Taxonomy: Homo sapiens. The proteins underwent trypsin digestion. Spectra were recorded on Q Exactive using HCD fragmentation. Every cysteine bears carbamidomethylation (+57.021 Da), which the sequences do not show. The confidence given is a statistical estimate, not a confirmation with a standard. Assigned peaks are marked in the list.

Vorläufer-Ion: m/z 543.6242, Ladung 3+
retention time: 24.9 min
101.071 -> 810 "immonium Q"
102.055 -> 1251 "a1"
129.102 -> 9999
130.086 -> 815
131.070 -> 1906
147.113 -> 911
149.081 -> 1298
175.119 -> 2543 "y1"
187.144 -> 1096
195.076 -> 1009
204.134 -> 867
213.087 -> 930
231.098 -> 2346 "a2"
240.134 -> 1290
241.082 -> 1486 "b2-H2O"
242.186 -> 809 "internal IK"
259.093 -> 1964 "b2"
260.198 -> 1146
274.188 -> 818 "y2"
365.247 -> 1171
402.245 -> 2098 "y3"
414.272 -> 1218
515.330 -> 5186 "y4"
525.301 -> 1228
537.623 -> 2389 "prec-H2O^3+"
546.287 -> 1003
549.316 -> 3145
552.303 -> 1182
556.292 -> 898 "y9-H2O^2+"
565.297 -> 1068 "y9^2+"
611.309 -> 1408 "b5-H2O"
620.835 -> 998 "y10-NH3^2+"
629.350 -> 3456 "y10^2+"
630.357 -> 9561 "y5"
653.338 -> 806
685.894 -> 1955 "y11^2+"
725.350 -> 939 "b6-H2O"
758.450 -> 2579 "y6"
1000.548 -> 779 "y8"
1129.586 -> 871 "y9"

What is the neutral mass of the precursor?
1627.851 Da, the result of (m/z minus 1.00728) times 3.

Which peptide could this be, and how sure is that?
{"EEIKENQKDLQVR": 0.99}